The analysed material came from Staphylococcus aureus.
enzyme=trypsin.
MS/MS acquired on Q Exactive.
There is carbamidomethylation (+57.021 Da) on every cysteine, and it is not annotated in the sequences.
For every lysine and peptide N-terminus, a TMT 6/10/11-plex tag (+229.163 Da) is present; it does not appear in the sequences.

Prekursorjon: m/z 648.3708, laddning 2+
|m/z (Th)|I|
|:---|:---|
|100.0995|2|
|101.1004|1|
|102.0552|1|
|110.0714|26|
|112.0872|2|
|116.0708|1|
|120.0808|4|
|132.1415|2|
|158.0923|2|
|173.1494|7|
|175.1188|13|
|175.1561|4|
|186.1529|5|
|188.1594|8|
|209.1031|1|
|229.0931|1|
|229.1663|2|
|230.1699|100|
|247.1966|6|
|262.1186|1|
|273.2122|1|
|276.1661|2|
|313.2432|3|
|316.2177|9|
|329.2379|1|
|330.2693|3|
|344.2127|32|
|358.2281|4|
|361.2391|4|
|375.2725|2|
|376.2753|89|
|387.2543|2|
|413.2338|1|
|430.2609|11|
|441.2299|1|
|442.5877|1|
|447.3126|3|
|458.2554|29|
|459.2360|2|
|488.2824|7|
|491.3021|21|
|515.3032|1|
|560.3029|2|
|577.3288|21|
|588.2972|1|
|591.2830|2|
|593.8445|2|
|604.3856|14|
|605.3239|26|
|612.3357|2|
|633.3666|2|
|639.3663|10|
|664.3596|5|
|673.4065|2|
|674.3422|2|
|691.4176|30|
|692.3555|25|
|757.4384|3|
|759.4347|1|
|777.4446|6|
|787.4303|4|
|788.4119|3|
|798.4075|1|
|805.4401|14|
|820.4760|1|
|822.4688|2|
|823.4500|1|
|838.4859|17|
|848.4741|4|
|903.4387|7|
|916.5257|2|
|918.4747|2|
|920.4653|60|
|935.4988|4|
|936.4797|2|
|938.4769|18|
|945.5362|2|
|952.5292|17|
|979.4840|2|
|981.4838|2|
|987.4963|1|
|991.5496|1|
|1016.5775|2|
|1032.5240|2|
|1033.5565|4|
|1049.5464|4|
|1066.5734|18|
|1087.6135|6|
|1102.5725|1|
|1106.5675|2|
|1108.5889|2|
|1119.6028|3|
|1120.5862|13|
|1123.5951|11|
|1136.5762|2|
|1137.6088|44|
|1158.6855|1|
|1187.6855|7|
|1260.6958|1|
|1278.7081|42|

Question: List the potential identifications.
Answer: NNFSLDK, probability 0.99

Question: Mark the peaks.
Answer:
120.0808,imm. F
230.1699,whole tag
262.1186,int. NF
316.2177,a1
344.2127,b1
376.2753,y1
430.2609,a2
441.2299,b2-NH3
458.2554,b2
491.3021,y2
577.3288,a3
588.2972,b3-NH3
604.3856,y3
605.3239,b3
639.3663,parent-H2O^2+
664.3596,a4
673.4065,y4-H2O
674.3422,b4-H2O
691.4176,y4
692.3555,b4
777.4446,a5
787.4303,b5-H2O
788.4119,b5-NH3
805.4401,b5
820.4760,y5-H2O
838.4859,y5
903.4387,b6-NH3
920.4653,b6
935.4988,y6-NH3
952.5292,y6

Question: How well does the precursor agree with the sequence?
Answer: Referenced to the computed m/z of 648.3716, the error is -1.3 ppm.